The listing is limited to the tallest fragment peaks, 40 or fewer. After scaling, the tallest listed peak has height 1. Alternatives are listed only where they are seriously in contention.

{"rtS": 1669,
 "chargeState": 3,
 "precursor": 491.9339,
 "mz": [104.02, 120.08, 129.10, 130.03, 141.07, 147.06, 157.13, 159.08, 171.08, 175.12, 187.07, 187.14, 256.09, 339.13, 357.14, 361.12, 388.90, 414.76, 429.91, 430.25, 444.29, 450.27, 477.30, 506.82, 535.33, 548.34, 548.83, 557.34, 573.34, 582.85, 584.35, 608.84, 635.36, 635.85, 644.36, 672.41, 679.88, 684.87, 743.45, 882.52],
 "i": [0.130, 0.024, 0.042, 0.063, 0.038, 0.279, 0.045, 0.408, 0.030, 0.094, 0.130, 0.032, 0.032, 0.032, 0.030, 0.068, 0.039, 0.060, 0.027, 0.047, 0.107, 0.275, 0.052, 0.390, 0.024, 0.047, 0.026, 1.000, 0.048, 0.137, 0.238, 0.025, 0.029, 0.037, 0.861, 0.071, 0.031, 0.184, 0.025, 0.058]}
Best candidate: DAC(pam)TIARVEGIVR (probable)
Explained intensity: 71%; From protein: DNA-directed RNA polymerase subunit beta' (rpoC, B2UQY1); Position in protein: 1142-1154; Observed mass: 1472.780 Da
What each peak is:
175.12: y1
444.29: y4
573.34: y5
672.41: y6
414.76: y7^2+
450.27: y8^2+
506.82: y9^2+
557.34: y10^2+
644.36: y11^2+
429.91: y11^3+
679.88: y12^2+
187.07: b2
361.12: b3
882.52: y8-NH3
548.34: y10-H2O^2+
548.83: y10-NH3^2+
635.36: y11-H2O^2+
635.85: y11-NH3^2+
159.08: a2

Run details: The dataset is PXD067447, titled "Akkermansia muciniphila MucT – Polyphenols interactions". The sample was sourced from Akkermansia muciniphila ATCC BAA-835. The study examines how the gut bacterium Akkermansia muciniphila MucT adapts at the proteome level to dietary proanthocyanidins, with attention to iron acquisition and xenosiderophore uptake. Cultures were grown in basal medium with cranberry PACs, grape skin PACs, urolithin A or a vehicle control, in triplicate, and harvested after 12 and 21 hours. Sample conditions: strain: MucT (ATCC BAA-835); material: cells; medium: basal medium; treatment: vehicle control; time: 12 h. Enzyme: trypsin. Which instrument and fragmentation? Orbitrap Exploris 480 and HCD.